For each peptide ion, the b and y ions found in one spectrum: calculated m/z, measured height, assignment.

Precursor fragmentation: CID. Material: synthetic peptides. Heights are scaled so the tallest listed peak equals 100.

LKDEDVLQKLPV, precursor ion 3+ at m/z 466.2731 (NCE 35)
Ion at 591.840, int. 100 [b10++]
Ion at 584.377, int. 93 [y5+]
Ion at 349.234, int. 47 [y6++]
Ion at 700.351, int. 45 [b6+]
Ion at 407.221, int. 38 [b7++]
Ion at 215.139, int. 34 [y2+]
Ion at 456.282, int. 20 [y8++]
Ion at 456.318, int. 20 [y4+]
Ion at 640.366, int. 17 [b11++]
Ion at 292.692, int. 14 [y5++]
Ion at 697.461, int. 12 [y6+]
Ion at 350.679, int. 11 [b6++]
Ion at 398.768, int. 9 [y7++]
Ion at 328.223, int. 9 [y3+]
Ion at 601.283, int. 8 [b5+]
Ion at 813.435, int. 8 [b7+]
Ion at 535.298, int. 7 [b9++]
Ion at 578.316, int. 5 [y10++]
Ion at 242.186, int. 3 [b2+]
Ion at 357.213, int. 2 [b3+]
Ion at 941.494, int. 2 [b8+]
Ion at 486.256, int. 2 [b4+]
Ion at 1069.589, int. 2 [b9+]
Ion at 642.364, int. 2 [y11++]
Ion at 301.145, int. 1 [b5++]
Ion at 471.251, int. 1 [b8++]
Ion at 796.529, int. 1 [y7+]
Ion at 520.803, int. 1 [y9++]
Ion at 1182.673, int. 1 [b10+]
Ion at 179.110, int. 1 [b3++]

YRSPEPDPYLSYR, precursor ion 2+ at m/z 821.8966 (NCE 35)
Ion at 798.414, int. 100 [y6+]
Ion at 845.379, int. 83 [b7+]
Ion at 633.299, int. 11 [b5+]
Ion at 1010.494, int. 10 [y8+]
Ion at 1323.622, int. 4 [y11+]
Ion at 1236.589, int. 4 [y10+]
Ion at 320.172, int. 2 [b2+]
Ion at 1468.674, int. 2 [b12+]
Ion at 407.204, int. 2 [b3+]
Ion at 1218.579, int. 2 [b10+]
Ion at 1305.611, int. 1 [b11+]
Ion at 1105.495, int. 1 [b9+]
Ion at 730.352, int. 1 [b6+]
Ion at 338.182, int. 1 [y2+]
Ion at 425.214, int. 1 [y3+]
Ion at 538.298, int. 1 [y4+]
Ion at 740.365, int. 1 [y12++]
Ion at 701.362, int. 1 [y5+]
Ion at 662.314, int. 1 [y11++]
Ion at 505.751, int. 1 [y8++]
Ion at 570.272, int. 1 [y9++]
Ion at 504.257, int. 1 [b4+]
Ion at 653.309, int. 1 [b11++]
Ion at 553.251, int. 1 [b9++]
Ion at 734.841, int. 1 [b12++]
Ion at 1139.537, int. 1 [y9+]
Ion at 913.441, int. 1 [y7+]
Ion at 399.711, int. 1 [y6++]
Ion at 609.793, int. 1 [b10++]
Ion at 942.432, int. 1 [b8+]
Ion at 423.193, int. 1 [b7++]
Ion at 457.224, int. 1 [y7++]
Ion at 1479.723, int. 1 [y12+]

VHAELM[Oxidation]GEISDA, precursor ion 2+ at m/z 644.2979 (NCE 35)
Ion at 996.482, int. 100 [b9+]
Ion at 599.774, int. 97 [b11++]
Ion at 883.398, int. 71 [b8+]
Ion at 697.334, int. 34 [b6+]
Ion at 498.745, int. 31 [b9++]
Ion at 1083.514, int. 29 [b10+]
Ion at 542.261, int. 28 [b10++]
Ion at 591.262, int. 27 [y6+]
Ion at 292.114, int. 23 [y3+]
Ion at 405.198, int. 21 [y4+]
Ion at 550.298, int. 15 [b5+]
Ion at 442.203, int. 9 [b8++]
Ion at 738.297, int. 9 [y7+]
Ion at 205.082, int. 7 [y2+]
Ion at 437.214, int. 6 [b4+]
Ion at 851.382, int. 6 [y8+]
Ion at 534.241, int. 6 [y5+]
Ion at 754.355, int. 4 [b7+]
Ion at 594.764, int. 3 [y11++]
Ion at 1051.461, int. 2 [y10+]
Ion at 237.135, int. 2 [b2+]
Ion at 308.172, int. 1 [b3+]
Ion at 980.424, int. 1 [y9+]
Ion at 1198.541, int. 1 [b11+]
Ion at 349.171, int. 1 [b6++]
Ion at 377.681, int. 1 [b7++]
Ion at 1188.520, int. 1 [y11+]

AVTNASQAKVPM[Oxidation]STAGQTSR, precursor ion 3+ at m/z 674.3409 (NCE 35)
Ion at 526.245, int. 100 [y10++]
Ion at 782.891, int. 37 [y15++]
Ion at 970.532, int. 35 [b10+]
Ion at 925.955, int. 19 [y18++]
Ion at 639.827, int. 12 [y12++]
Ion at 548.279, int. 11 [y5+]
Ion at 875.431, int. 10 [y17++]
Ion at 818.410, int. 10 [y16++]
Ion at 619.316, int. 10 [y6+]
Ion at 1051.484, int. 9 [y10+]
Ion at 739.375, int. 8 [y14++]
Ion at 457.241, int. 7 [b5+]
Ion at 737.372, int. 6 [b15++]
Ion at 575.780, int. 6 [y11++]
Ion at 701.853, int. 6 [b14++]
Ion at 871.463, int. 5 [b9+]
Ion at 807.396, int. 5 [y8+]
Ion at 720.363, int. 4 [y7+]
Ion at 743.368, int. 4 [b8+]
Ion at 607.814, int. 3 [b12++]
Ion at 651.330, int. 3 [b13++]
Ion at 954.431, int. 2 [y9+]
Ion at 485.769, int. 2 [b10++]
Ion at 829.912, int. 2 [b17++]
Ion at 544.273, int. 2 [b6+]
Ion at 491.257, int. 1 [y4+]
Ion at 436.235, int. 1 [b9++]
Ion at 272.160, int. 1 [b3+]
Ion at 363.199, int. 1 [y3+]
Ion at 386.203, int. 1 [b4+]
Ion at 880.436, int. 1 [b18++]
Ion at 765.883, int. 1 [b16++]
Ion at 477.719, int. 1 [y9++]
Ion at 1150.552, int. 1 [y11+]
Ion at 262.151, int. 1 [y2+]
Ion at 534.296, int. 1 [b11++]
Ion at 923.952, int. 1 [b19++]
Ion at 404.201, int. 1 [y8++]
Ion at 360.685, int. 1 [y7++]
Ion at 675.346, int. 1 [y13++]
Ion at 246.132, int. 1 [y4++]
Ion at 1301.652, int. 1 [b13+]
Ion at 1214.620, int. 1 [b12+]
Ion at 975.489, int. 1 [y19++]
Ion at 274.643, int. 1 [y5++]
Ion at 1530.758, int. 1 [b16+]
Ion at 1402.699, int. 1 [b14+]
Ion at 310.162, int. 1 [y6++]

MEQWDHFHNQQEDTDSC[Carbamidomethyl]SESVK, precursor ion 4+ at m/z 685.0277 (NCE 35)
Ion at 676.931, int. 100 [b16+++]
Ion at 647.920, int. 68 [b15+++]
Ion at 609.578, int. 46 [b14+++]
Ion at 549.288, int. 35 [y5+]
Ion at 796.351, int. 27 [y7+]
Ion at 971.376, int. 25 [b15++]
Ion at 863.339, int. 25 [b13++]
Ion at 677.275, int. 25 [b10++]
Ion at 709.319, int. 23 [y6+]
Ion at 913.863, int. 18 [b14++]
Ion at 575.895, int. 15 [b13+++]
Ion at 864.333, int. 12 [b21+++]
Ion at 398.679, int. 12 [y7++]
Ion at 911.378, int. 12 [y8+]
Ion at 805.826, int. 12 [b12++]
Ion at 741.304, int. 9 [b11++]
Ion at 462.256, int. 8 [y4+]
Ion at 556.224, int. 7 [b8++]
Ion at 537.553, int. 7 [b12+++]
Ion at 456.192, int. 5 [y8++]
Ion at 355.163, int. 5 [y6++]
Ion at 869.354, int. 5 [y21+++]
Ion at 759.285, int. 5 [b18+++]
Ion at 333.213, int. 4 [y3+]
Ion at 588.576, int. 3 [y15+++]
Ion at 1014.892, int. 3 [b16++]
Ion at 564.230, int. 3 [y10++]
Ion at 613.246, int. 3 [b9++]
Ion at 261.090, int. 3 [b2+]
Ion at 1012.425, int. 3 [y9+]
Ion at 721.628, int. 2 [y18+++]
Ion at 637.599, int. 2 [y16+++]
Ion at 506.716, int. 2 [y9++]
Ion at 783.654, int. 2 [y19+++]
Ion at 813.831, int. 2 [y14++]
Ion at 494.539, int. 1 [b11+++]
Ion at 275.148, int. 1 [y5++]
Ion at 1138.424, int. 1 [b18++]
Ion at 246.181, int. 1 [y2+]
Ion at 827.314, int. 1 [b6+]
Ion at 1127.452, int. 1 [y10+]
Ion at 1094.908, int. 1 [b17++]
Ion at 409.166, int. 1 [b9+++]
Ion at 487.695, int. 1 [b7++]
Ion at 692.780, int. 1 [y12++]
Ion at 882.360, int. 1 [y15++]
Ion at 371.152, int. 1 [b8+++]
Ion at 414.161, int. 1 [b6++]
Ion at 389.149, int. 1 [b3+]
Ion at 575.228, int. 1 [b4+]
Ion at 690.255, int. 1 [b5+]
Ion at 1225.484, int. 1 [b9+]
Ion at 1024.424, int. 1 [y17++]
Ion at 1111.441, int. 1 [b8+]
Ion at 451.853, int. 1 [b10+++]
Ion at 1481.602, int. 1 [b11+]

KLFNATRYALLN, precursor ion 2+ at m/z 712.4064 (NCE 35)
Ion at 646.380, int. 100 [b11++]
Ion at 1182.627, int. 11 [y10+]
Ion at 1178.668, int. 11 [b10+]
Ion at 1065.584, int. 9 [b9+]
Ion at 850.478, int. 6 [y7+]
Ion at 1295.711, int. 6 [y11+]
Ion at 1035.558, int. 6 [y9+]
Ion at 831.484, int. 5 [b7+]
Ion at 921.515, int. 4 [y8+]
Ion at 994.547, int. 3 [b8+]
Ion at 1291.752, int. 3 [b11+]
Ion at 749.430, int. 2 [y6+]
Ion at 574.335, int. 2 [b5+]
Ion at 246.145, int. 2 [y2+]
Ion at 675.382, int. 1 [b6+]
Ion at 593.329, int. 1 [y5+]
Ion at 461.261, int. 1 [y8++]
Ion at 389.255, int. 1 [b3+]
Ion at 503.298, int. 1 [b4+]
Ion at 497.777, int. 1 [b8++]
Ion at 359.229, int. 1 [y3+]
Ion at 242.186, int. 1 [b2+]
Ion at 416.245, int. 1 [b7++]
Ion at 430.266, int. 1 [y4+]
Ion at 518.283, int. 1 [y9++]
Ion at 375.219, int. 1 [y6++]
Ion at 338.195, int. 1 [b6++]

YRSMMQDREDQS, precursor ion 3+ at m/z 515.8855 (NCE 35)
Ion at 504.706, int. 100 [y8++]
Ion at 720.803, int. 96 [b11++]
Ion at 656.774, int. 26 [b10++]
Ion at 399.175, int. 11 [b6++]
Ion at 534.739, int. 7 [b8++]
Ion at 599.261, int. 6 [b9++]
Ion at 669.285, int. 5 [b5+]
Ion at 456.689, int. 4 [b7++]
Ion at 570.226, int. 4 [y9++]
Ion at 538.244, int. 3 [b4+]
Ion at 335.146, int. 3 [b5++]
Ion at 749.306, int. 2 [y6+]
Ion at 439.186, int. 2 [y7++]
Ion at 478.178, int. 1 [y4+]
Ion at 634.279, int. 1 [y5+]
Ion at 797.343, int. 1 [b6+]
Ion at 375.157, int. 1 [y6++]
Ion at 234.108, int. 1 [y2+]
Ion at 877.365, int. 1 [y7+]
Ion at 320.172, int. 1 [b2+]
Ion at 349.135, int. 1 [y3+]
Ion at 407.204, int. 1 [b3+]
Ion at 691.793, int. 1 [y11++]
Ion at 269.626, int. 1 [b4++]
Ion at 912.370, int. 1 [b7+]
Ion at 613.742, int. 1 [y10++]
Ion at 317.643, int. 1 [y5++]
Ion at 204.106, int. 1 [b3++]
Ion at 1008.405, int. 1 [y8+]

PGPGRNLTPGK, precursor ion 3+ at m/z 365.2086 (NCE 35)
Ion at 498.783, int. 100 [y10++]
Ion at 470.272, int. 70 [y9++]
Ion at 301.187, int. 15 [y3+]
Ion at 155.081, int. 12 [b2+]
Ion at 474.257, int. 11 [b10++]
Ion at 397.219, int. 9 [b8++]
Ion at 465.257, int. 4 [b5+]
Ion at 421.746, int. 4 [y8++]
Ion at 402.235, int. 3 [y4+]
Ion at 147.113, int. 3 [y1+]
Ion at 445.746, int. 2 [b9++]
Ion at 793.432, int. 2 [b8+]
Ion at 290.154, int. 2 [b6++]
Ion at 204.134, int. 1 [y2+]
Ion at 233.132, int. 1 [b5++]
Ion at 692.384, int. 1 [b7+]
Ion at 309.156, int. 1 [b4+]
Ion at 252.134, int. 1 [b3+]
Ion at 629.362, int. 1 [y6+]
Ion at 515.319, int. 1 [y5+]
Ion at 393.235, int. 1 [y7++]
Ion at 315.184, int. 1 [y6++]
Ion at 151.097, int. 1 [y3++]
Ion at 579.300, int. 1 [b6+]
Ion at 258.163, int. 1 [y5++]
Ion at 842.484, int. 1 [y8+]
Ion at 785.463, int. 1 [y7+]